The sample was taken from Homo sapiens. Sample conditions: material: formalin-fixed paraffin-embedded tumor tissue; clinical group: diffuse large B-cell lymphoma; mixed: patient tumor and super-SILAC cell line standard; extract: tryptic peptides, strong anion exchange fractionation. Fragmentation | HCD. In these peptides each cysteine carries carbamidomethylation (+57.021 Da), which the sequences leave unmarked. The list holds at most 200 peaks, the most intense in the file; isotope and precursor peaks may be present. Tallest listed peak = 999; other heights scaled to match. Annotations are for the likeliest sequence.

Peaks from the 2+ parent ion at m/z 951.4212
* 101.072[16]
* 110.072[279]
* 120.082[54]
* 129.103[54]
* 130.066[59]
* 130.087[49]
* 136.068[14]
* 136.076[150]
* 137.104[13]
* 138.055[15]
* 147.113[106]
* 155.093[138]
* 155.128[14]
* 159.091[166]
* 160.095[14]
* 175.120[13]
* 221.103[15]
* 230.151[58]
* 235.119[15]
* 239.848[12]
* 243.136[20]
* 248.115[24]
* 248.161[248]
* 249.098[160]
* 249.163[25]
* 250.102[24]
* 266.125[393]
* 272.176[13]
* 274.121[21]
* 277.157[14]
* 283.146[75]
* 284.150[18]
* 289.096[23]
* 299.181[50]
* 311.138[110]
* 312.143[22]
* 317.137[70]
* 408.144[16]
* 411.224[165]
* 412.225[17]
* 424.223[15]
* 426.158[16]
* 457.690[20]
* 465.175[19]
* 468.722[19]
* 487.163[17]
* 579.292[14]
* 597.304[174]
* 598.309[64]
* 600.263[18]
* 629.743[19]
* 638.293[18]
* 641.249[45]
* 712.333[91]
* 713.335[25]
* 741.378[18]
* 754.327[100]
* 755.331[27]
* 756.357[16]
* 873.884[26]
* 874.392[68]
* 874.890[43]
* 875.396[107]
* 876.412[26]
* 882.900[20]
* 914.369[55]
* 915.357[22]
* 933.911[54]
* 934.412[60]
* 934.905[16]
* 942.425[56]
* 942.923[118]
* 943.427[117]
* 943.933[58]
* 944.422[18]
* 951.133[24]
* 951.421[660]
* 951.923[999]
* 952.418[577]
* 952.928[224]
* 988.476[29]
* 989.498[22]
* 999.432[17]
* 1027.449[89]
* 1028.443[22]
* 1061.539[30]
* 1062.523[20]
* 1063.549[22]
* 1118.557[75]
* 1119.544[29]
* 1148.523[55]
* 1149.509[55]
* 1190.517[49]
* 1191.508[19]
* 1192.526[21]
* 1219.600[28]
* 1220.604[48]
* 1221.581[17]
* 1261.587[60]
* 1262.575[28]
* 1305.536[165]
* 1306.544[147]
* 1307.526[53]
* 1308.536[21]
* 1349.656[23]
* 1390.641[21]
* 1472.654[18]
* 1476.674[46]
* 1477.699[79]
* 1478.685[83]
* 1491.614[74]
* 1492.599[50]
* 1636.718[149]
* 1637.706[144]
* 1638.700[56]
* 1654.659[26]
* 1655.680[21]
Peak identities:
| m/z | ion |
|---|---|
| 147.11 | y1 |
| 248.16 | y2 |
| 411.22 | y3 |
| 597.30 | y4 |
| 712.33 | y5 |
| 875.40 | y6 |
| 988.48 | y7 |
| 1148.52 | y8 |
| 1261.59 | y9 |
| 1476.67 | y11 |
| 1636.72 | y12 |
| 882.90 | y13^2 |
| 266.13 | b2 |
| 426.16 | b3 |
| 641.25 | b5 |
| 754.33 | b6 |
| 914.37 | b7 |
| 457.69 | b7^2 |
| 1027.45 | b8 |
| 1190.52 | b9 |
| 1305.54 | b10 |
| 1491.61 | b11 |
| 1654.66 | b12 |
| 129.10 | y1-18 |
| 130.09 | y1-17 |
| 230.15 | y2-18 |
| 579.29 | y4-18 |
| 873.88 | y13-18^2 |
| 874.39 | y13-17^2 |
| 248.12 | b2-18 |
| 249.10 | b2-17 |
| 408.14 | b3-18 |
| 942.43 | precursor-18^2 |
| 942.92 | precursor-17^2 |
| 951.42 | precursor^2 |
| 274.12 | int. LC |
| 277.16 | int. LY |
| 289.10 | int. QC |
| 465.18 | int. YDW |
| 101.07 | immonium Q |
| 110.07 | immonium H |
| 136.08 | immonium Y |
| 159.09 | immonium W |
| 160.10 | immonium W isotope |
| 249.16 | y2 isotope |
| 250.10 | b2-17 isotope |
| 412.23 | y3 isotope |
| 598.31 | y4 isotope |
| 713.34 | y5 isotope |
| 755.33 | b6 isotope |
| 874.89 | y13-17^2 isotope |
| 943.43 | precursor-17^2 isotope |
| 943.93 | precursor-17^2 2nd isotope |
| 951.92 | precursor^2 isotope |
| 952.42 | precursor^2 2nd isotope |
| 952.93 | precursor^2 3rd isotope |
| 1028.44 | b8 isotope |
| 1306.54 | b10 isotope |
Assignment: HQCSQLCLYDWYTK - secure, 99%
PTMs: only the fixed ones
Bonds covered: 12 of 13
Organism: Homo sapiens
Observed mass: 1900.828 Da
Order not shown by the fragments: S4-Q5